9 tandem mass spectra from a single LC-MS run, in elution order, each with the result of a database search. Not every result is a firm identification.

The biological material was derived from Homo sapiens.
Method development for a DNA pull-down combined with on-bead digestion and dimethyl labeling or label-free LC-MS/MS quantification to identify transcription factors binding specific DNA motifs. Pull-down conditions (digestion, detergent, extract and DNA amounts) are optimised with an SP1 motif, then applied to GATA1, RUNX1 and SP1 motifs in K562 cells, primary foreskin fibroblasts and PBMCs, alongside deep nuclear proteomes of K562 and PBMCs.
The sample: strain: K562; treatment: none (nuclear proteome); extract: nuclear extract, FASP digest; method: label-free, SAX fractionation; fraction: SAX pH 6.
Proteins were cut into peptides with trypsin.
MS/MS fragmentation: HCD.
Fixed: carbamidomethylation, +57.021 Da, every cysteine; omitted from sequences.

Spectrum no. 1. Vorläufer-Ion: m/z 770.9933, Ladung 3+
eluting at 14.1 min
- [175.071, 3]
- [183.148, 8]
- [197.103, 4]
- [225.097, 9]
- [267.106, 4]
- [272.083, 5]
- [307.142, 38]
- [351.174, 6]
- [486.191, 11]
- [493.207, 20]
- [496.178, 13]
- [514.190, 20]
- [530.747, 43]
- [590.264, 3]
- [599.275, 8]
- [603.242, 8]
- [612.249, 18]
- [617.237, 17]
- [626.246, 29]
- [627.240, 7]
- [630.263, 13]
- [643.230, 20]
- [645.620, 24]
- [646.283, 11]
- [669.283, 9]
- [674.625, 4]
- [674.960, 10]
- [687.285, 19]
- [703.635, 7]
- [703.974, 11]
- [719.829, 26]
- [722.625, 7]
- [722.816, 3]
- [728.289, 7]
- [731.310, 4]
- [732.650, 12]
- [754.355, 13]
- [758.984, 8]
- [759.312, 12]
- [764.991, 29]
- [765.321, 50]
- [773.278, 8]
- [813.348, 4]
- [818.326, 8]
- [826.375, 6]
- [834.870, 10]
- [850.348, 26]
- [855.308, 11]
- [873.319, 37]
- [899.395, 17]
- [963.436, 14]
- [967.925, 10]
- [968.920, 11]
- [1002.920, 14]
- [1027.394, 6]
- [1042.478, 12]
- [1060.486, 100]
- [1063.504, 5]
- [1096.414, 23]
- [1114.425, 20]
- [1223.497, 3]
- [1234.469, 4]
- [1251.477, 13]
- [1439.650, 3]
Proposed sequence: DSSSHEETPGSHPLYGHGECK
Reliability: high
Labelled peaks: 175.07 a2; 197.10 SH-CO internal; 225.10 SH internal; 267.11 HE internal; 272.08 b3-H2O; 307.14 y2; 486.19 a5; 493.21 y4; 496.18 b5-H2O; 514.19 b5; 530.75 y9++; 599.28 y10++; 612.25 y5-H2O; 617.24 b12-H2O++; 626.25 b12++; 630.26 y5; 643.23 b6; 674.63 y18+++; 687.29 y6; 703.64 y19+++; 703.97 y19+++ iso1; 719.83 y13++; 731.31 b14++; 732.65 y20+++; 764.99 prec-H2O+++; 765.32 prec-NH3+++; 834.87 y15++; 850.35 y7; 855.31 b8-H2O; 873.32 b8; 899.40 y16++; 963.44 y8; 967.93 y17++; 1002.92 b19++; 1027.39 b10; 1042.48 y9-H2O; 1060.49 y9; 1096.41 b11-H2O; 1114.43 b11; 1223.50 a12; 1251.48 b12

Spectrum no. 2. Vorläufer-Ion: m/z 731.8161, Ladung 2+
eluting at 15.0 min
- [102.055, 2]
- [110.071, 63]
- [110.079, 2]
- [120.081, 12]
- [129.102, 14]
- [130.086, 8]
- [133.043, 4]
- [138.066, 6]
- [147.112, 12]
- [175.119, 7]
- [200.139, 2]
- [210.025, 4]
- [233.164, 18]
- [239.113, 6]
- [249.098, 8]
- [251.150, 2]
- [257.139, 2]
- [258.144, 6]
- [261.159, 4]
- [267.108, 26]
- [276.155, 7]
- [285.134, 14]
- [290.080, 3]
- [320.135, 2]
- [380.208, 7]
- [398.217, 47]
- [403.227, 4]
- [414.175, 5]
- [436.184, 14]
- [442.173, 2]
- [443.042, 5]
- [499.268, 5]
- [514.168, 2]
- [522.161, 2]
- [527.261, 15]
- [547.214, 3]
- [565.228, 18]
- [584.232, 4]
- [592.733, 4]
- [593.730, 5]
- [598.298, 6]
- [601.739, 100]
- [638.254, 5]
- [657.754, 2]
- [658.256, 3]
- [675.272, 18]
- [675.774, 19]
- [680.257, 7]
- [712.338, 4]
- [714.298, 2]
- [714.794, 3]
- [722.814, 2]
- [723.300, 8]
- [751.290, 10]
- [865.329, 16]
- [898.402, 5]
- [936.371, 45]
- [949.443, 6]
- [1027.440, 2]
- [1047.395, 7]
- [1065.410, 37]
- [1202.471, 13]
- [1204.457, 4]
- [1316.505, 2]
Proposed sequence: IFHEANADECEK
Reliability: high
Labelled peaks: 102.06 E immonium; 110.07 H immonium; 120.08 F immonium; 129.10 y1-H2O; 130.09 y1-NH3; 133.04 C(cam) immonium; 147.11 y1; 233.16 a2; 239.11 HE-CO internal; 249.10 HE-H2O internal; 257.14 FH-CO internal; 258.14 y2-H2O; 261.16 b2; 267.11 HE internal; 276.16 y2; 285.13 FH internal; 290.08 EC internal; 380.21 b3-H2O; 398.22 b3; 414.18 FHE internal; 436.18 y3; 499.27 a4; 527.26 b4; 547.21 y4-H2O; 565.23 y4; 592.73 y10-H2O++; 598.30 b5; 601.74 y10++; 675.27 y11++; 675.77 y11++ iso1; 680.26 y5; 712.34 b6; 722.81 prec-H2O++; 723.30 prec-NH3++; 751.29 y6; 865.33 y7; 898.40 b8; 936.37 y8; 1027.44 b9; 1047.40 y9-H2O; 1065.41 y9; 1202.47 y10; 1316.51 b11

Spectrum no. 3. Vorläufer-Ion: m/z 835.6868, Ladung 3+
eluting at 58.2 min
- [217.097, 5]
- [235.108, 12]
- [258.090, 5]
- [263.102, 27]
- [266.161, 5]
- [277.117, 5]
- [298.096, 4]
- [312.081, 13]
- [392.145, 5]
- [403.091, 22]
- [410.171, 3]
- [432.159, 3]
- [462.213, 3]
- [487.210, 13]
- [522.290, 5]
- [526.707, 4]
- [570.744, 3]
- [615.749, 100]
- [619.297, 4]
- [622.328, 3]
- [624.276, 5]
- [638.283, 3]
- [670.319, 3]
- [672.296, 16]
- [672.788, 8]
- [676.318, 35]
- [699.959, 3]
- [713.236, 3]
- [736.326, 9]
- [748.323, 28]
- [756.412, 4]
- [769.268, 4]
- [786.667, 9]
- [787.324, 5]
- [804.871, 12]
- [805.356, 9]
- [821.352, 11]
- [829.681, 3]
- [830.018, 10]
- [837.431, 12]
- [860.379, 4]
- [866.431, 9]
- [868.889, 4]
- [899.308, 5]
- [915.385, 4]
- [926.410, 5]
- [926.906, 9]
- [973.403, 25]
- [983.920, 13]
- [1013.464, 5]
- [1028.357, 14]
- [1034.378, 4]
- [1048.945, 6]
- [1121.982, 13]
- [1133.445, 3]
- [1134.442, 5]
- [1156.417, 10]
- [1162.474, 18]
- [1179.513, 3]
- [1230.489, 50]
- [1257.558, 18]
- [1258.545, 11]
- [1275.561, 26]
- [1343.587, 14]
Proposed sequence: FDFEDDQHKIPCHCGAVNCR
Reliability: high
Labelled peaks: 235.11 a2; 258.09 PC internal; 263.10 b2; 266.16 HK internal; 277.12 FE internal; 298.10 CH internal; 392.15 DFE internal; 410.17 b3; 432.16 y3-NH3; 487.21 y8++; 615.75 y10++; 619.30 y5; 638.28 b10++; 672.30 y11++; 676.32 y6; 736.33 y12++; 748.32 y18+++; 769.27 b6; 786.67 y19+++; 804.87 y13++; 829.68 prec-H2O+++; 830.02 prec-NH3+++; 860.38 y14-NH3++; 868.89 y14++; 915.39 b14++; 926.41 y15++; 926.91 y15++ iso1; 973.40 y8; 983.92 y16++; 1034.38 b8; 1121.98 y18++; 1133.45 y9; 1162.47 b9; 1179.51 y19++; 1230.49 y10; 1257.56 b10-H2O; 1258.55 b10-NH3; 1275.56 b10; 1343.59 y11

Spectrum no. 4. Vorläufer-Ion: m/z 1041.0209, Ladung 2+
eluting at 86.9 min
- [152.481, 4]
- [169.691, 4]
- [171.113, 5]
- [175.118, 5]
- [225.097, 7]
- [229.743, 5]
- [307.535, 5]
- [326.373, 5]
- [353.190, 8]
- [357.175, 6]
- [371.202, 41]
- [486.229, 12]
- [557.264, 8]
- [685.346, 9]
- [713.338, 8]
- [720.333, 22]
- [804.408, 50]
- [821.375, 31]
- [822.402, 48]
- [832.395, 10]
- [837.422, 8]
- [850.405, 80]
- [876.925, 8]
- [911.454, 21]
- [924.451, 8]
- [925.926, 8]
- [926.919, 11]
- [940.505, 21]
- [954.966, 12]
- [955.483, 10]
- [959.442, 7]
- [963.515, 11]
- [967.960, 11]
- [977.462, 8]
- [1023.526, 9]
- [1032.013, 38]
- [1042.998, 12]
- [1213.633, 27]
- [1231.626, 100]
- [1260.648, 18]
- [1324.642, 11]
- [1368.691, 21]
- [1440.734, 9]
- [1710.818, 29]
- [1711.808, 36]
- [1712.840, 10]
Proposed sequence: GLLQDDAHPTLVTYADHSK
Reliability: high
Labelled peaks: 171.11 b2; 225.10 HS internal; 353.19 y3-H2O; 357.18 LQD internal; 371.20 y3; 486.23 y4; 557.26 y5; 685.35 a7; 713.34 b7; 720.33 y6; 821.38 y7; 822.40 a8; 832.40 b8-H2O; 850.41 b8; 924.45 b17++; 959.44 b18-NH3++; 967.96 b18++; 1032.01 prec-H2O++; 1213.63 y11-H2O; 1231.63 y11; 1260.65 b12; 1368.69 y12; 1710.82 b16; 1711.81 b16 iso1

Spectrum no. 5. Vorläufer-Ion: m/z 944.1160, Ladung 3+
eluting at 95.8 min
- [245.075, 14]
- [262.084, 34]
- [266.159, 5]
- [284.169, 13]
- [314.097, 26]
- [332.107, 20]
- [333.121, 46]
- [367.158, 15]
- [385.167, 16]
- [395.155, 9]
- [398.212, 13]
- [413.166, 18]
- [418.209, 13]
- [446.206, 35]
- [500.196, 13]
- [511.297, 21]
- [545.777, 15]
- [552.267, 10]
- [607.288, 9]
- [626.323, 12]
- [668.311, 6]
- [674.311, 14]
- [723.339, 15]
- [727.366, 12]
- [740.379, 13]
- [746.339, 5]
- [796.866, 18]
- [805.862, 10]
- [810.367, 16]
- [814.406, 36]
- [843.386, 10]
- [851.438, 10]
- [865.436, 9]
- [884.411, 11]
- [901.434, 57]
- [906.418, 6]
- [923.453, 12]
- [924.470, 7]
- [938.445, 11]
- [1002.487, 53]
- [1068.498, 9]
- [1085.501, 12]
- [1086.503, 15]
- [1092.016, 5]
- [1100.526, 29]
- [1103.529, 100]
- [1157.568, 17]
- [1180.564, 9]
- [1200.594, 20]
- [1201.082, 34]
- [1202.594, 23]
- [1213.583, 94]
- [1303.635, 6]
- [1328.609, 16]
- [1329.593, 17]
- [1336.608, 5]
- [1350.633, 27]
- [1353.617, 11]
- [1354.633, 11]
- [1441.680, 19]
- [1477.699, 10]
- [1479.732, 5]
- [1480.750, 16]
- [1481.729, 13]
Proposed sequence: EDSVSLN(+0.98)GNHSVLSSTVTTSSTDLNHK
Reliability: medium
Alternatives: EDSVSLNGN(+0.98)HSVLSSTVTTSSTDLNHK (very low)
Positional isomers that this scan does not fully resolve.
Labelled peaks (top candidate): 245.08 b2; 266.16 y2-H2O; 284.17 y2; 314.10 b3-H2O; 332.11 b3; 398.21 y3; 413.17 b4-H2O; 500.20 b5-H2O; 511.30 y4; 552.27 y10++; 626.32 y5; 668.31 b13-H2O++; 727.37 y6; 805.86 b16-H2O++; 814.41 y7; 884.41 y8-NH3; 901.43 y8; 906.42 b18-NH3++; 938.45 prec-NH3+++; 1002.49 y9; 1085.50 y10-H2O; 1086.50 y10-NH3; 1092.02 y21-NH3++; 1100.53 y21++; 1103.53 y10; 1200.59 y23++; 1202.59 y11; 1303.64 y12; 1336.61 b13-NH3; 1353.62 b13; 1477.70 y14

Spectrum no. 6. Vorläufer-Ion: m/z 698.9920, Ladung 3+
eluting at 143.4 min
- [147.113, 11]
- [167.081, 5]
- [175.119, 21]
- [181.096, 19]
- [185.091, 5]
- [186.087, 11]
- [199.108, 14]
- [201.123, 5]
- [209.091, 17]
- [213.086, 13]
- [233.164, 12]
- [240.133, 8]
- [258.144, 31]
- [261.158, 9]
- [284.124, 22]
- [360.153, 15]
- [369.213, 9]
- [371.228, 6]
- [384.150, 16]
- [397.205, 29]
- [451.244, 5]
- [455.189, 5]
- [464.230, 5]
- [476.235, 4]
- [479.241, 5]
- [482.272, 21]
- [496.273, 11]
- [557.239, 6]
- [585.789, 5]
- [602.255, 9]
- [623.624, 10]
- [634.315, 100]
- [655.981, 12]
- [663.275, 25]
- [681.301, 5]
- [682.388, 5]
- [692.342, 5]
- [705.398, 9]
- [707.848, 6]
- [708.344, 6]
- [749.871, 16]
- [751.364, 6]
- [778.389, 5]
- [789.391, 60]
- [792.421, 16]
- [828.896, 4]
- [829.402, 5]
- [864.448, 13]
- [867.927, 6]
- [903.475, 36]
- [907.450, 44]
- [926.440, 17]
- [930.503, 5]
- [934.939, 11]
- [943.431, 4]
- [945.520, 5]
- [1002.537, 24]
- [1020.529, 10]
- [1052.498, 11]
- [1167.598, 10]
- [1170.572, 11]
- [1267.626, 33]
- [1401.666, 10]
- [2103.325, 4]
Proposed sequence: EPPN(+0.98)GNAFPPFHPGTMLDR
Reliability: fairly high
Alternatives: EPPNGN(+0.98)AFPPFHPGTMLDR (very low)
Positional isomers that this scan does not fully resolve.
Labelled peaks (top candidate): 175.12 y1; 199.11 a2; 209.09 b2-H2O; 384.15 PN(+0.98)GN internal; 455.19 PN(+0.98)GNA internal; 479.24 PPFH internal; 585.79 y10++; 602.26 PN(+0.98)GNAF internal; 634.32 y11++; 655.98 y18+++; 663.28 b7-H2O; 692.34 y6; 707.85 y12++; 708.34 y12++ iso1; 789.39 y7; 828.90 y15++; 829.40 y15++ iso1; 934.94 y17++; 1170.57 y10; 1267.63 y11

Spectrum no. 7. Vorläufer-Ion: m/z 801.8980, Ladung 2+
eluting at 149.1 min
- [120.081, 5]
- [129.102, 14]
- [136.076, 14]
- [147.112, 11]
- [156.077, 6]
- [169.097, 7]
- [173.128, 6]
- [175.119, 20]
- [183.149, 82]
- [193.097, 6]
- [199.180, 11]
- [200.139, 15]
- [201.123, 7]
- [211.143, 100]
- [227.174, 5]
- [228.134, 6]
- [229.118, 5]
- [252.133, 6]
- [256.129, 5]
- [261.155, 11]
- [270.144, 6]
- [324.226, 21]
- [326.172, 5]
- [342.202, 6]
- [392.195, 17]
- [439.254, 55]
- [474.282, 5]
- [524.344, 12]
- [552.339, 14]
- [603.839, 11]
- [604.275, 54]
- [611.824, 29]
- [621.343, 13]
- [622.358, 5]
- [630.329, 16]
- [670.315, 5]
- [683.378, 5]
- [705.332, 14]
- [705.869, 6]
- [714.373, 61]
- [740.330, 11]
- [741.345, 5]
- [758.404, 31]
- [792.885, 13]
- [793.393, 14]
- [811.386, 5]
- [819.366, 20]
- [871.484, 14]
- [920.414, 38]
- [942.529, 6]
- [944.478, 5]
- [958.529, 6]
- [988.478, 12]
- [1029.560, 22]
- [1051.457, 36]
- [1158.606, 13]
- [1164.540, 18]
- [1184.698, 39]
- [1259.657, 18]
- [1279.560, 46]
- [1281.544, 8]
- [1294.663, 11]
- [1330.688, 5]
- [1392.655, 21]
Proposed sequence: PLIDLMTNTPDMNK
Reliability: high
Labelled peaks: 129.10 y1-H2O; 147.11 y1; 183.15 a2; 199.18 LI-CO internal; 201.12 ID-CO internal; 211.14 b2; 227.17 LI internal; 229.12 ID internal; 261.16 y2; 324.23 b3; 342.20 LID internal; 392.20 y3; 439.25 b4; 524.34 a5; 552.34 b5; 604.28 y5; 683.38 b6; 792.89 prec-H2O++; 793.39 prec-H2O++ iso1; 819.37 y7; 920.41 y8; 1051.46 y9; 1164.54 y10; 1279.56 y11; 1392.66 y12

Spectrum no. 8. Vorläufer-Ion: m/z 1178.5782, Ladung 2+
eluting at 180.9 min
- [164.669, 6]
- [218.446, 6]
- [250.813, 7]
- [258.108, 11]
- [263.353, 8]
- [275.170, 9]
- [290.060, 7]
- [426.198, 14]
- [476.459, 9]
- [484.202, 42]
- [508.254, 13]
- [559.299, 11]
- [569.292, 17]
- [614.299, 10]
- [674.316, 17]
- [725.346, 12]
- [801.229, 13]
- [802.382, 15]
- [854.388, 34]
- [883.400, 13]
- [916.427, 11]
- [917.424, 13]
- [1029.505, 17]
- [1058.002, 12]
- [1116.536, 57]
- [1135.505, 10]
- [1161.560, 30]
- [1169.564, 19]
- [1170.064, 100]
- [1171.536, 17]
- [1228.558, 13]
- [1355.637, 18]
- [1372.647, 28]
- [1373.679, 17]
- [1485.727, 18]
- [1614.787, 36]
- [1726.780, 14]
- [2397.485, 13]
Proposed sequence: QLSDGIQELQQSLNQDFHQK
Reliability: high
Labelled peaks: 258.11 QE internal; 275.17 y2; 426.20 b4-H2O; 484.20 b5-NH3; 559.30 y4; 614.30 y10-NH3++; 674.32 y5; 725.35 b7-NH3; 802.38 y6; 854.39 b8-NH3; 916.43 y7; 917.42 y7 iso1; 1029.51 y8; 1058.00 y18++; 1116.54 y9; 1169.56 prec-H2O++; 1170.06 prec-NH3++; 1355.64 y11-NH3; 1372.65 y11; 1485.73 y12; 1614.79 y13

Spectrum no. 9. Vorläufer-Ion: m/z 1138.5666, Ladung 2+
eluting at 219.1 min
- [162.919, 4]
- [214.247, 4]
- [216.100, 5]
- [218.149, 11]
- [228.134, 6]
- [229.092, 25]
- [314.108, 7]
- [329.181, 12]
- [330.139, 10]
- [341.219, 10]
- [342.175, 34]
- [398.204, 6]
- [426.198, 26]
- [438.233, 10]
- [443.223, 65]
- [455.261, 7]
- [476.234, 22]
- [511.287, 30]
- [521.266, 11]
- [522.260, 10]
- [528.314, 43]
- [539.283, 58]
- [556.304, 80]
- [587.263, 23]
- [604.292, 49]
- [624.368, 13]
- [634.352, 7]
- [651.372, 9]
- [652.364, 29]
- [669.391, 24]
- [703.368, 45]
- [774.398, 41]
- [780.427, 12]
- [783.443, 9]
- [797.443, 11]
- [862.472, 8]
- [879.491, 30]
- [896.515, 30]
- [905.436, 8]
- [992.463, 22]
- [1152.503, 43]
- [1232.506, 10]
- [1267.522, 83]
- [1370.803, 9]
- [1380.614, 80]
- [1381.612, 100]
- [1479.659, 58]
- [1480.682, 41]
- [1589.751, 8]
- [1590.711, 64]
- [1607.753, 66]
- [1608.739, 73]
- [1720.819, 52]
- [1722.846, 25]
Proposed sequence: LTNNLIQVIDCSMAVQEEAK
Reliability: high
Labelled peaks: 218.15 y2; 228.13 NL internal; 229.09 NN internal; 329.18 b3; 330.14 TNN internal; 341.22 NLI internal; 342.18 NNL internal; 426.20 b4-NH3; 443.22 b4; 455.26 NNLI internal; 476.23 y4; 528.31 a5; 539.28 b5-NH3; 556.30 b5; 587.26 y5-NH3; 604.29 y5; 651.37 b6-H2O; 652.36 b6-NH3; 669.39 b6; 703.37 y6; 774.40 y7; 780.43 b7-NH3; 797.44 b7; 879.49 b8-NH3; 896.52 b8; 905.44 y8; 992.46 y9; 1152.50 y10; 1267.52 y11; 1380.61 y12; 1381.61 y12 iso1; 1479.66 y13; 1590.71 y14-NH3; 1607.75 y14; 1720.82 y15